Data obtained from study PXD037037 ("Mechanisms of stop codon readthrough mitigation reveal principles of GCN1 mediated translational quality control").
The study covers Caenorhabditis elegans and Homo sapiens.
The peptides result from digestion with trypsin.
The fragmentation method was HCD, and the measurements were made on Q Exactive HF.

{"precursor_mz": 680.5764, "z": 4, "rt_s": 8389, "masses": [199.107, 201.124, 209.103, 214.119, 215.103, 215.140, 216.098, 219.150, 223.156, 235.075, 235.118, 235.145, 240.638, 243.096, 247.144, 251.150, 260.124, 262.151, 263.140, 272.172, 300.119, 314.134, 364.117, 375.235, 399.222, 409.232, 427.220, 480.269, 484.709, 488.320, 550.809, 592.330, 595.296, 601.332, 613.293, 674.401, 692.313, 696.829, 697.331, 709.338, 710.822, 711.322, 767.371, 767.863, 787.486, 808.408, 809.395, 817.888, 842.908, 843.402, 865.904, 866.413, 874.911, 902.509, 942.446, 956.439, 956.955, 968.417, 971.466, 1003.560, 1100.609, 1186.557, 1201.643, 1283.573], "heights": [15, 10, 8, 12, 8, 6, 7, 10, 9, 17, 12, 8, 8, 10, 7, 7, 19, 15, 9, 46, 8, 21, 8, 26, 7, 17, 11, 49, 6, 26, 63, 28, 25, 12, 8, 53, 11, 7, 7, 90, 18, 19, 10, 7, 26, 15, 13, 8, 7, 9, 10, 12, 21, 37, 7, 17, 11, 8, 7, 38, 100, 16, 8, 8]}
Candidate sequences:
1. SM[+15.9949]EPHIEQIMAHITNYVNDAHPR (0.99)
PTMs: oxidation on M2
Molecular formula: C116H179N35O37S2
Calculated mass: 2718.2643 Da
Precursor error: +4.5 ppm
Matched intensity: 39%
Backbone bonds with an ion: 15 of 22
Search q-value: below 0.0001
Source protein: Importin N-terminal domain-containing protein (imb-3, Q9N5V3)
Location: 389-411
Organism: Caenorhabditis elegans
Measured neutral mass: 2718.276 Da
Peak identities: 272.17: y(2); 409.23: y(3); 480.27: y(4); 240.64: y(4)(2+); 595.30: y(5); 709.34: y(6); 808.41: y(7); 971.47: y(8); 1186.56: y(10); 235.08: b(2); 364.12: b(3); 711.32: b(6); 968.42: b(8); 484.71: b(8)(2+); 1283.57: b(11); 710.82: b(12)(2+); 767.37: b(13)(2+); 817.89: b(14)(2+); 874.91: b(15)(2+); 956.44: b(16)(2+); 692.31: y(6)-17; 300.12: b(3)-64; 865.90: b(15)-18(2+); 866.41: b(15)-18(2+) M+1
Probable co-eluting peptide: SATPTDLWILSR/2 at m/z 680.37, with 260.12: b(3); 262.15: y(2); 375.24: y(3); 488.32: y(4); 674.40: y(5); 787.49: y(6); 902.51: y(7); 1003.56: y(8); 1100.61: y(9)